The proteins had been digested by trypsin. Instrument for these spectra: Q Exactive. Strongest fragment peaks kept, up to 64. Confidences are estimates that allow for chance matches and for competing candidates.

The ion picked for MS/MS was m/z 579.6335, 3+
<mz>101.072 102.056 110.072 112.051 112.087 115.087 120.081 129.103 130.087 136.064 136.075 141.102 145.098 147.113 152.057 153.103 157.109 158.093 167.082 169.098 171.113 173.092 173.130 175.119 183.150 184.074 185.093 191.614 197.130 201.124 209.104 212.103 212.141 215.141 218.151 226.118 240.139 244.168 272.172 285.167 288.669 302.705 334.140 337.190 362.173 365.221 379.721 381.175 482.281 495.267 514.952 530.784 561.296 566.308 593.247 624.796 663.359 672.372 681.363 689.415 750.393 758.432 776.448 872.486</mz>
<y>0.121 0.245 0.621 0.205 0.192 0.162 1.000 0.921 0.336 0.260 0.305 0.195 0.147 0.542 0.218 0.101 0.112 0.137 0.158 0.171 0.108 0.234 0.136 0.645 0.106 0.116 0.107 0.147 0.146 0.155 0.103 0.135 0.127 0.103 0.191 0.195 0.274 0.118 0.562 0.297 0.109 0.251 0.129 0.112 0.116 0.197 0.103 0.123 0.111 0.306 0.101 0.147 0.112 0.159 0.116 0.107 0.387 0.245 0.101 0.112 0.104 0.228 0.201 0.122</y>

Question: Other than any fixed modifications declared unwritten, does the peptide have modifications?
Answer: Yes, this peptide carries phosphorylation on S14.

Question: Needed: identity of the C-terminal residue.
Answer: Arginine [R].

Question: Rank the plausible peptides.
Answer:
1. RQPPPLSLSPAGPS[Phospho]PR (confidence 0.99)

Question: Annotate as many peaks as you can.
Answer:
- immonium Q, 101.072
- immonium R-NH3, 112.087
- y1-H2O, 157.109
- y1-NH3, 158.093
- y1, 175.119
- b3²⁺, 191.614
- PAG internal, 226.118
- b4²⁺, 240.139
- y2, 272.172
- b2, 285.167
- b5²⁺, 288.669
- b7-H2O²⁺, 379.721
- y7²⁺, 381.175
- y5-H3PO4, 495.267
- y6-H3PO4, 566.308
- y5, 593.247
- y7-H3PO4, 663.359
- b6-NH3, 672.372
- b6, 689.415
- y8-H3PO4, 750.393
- b7-H2O, 758.432
- b7, 776.448
- b8-NH3, 872.486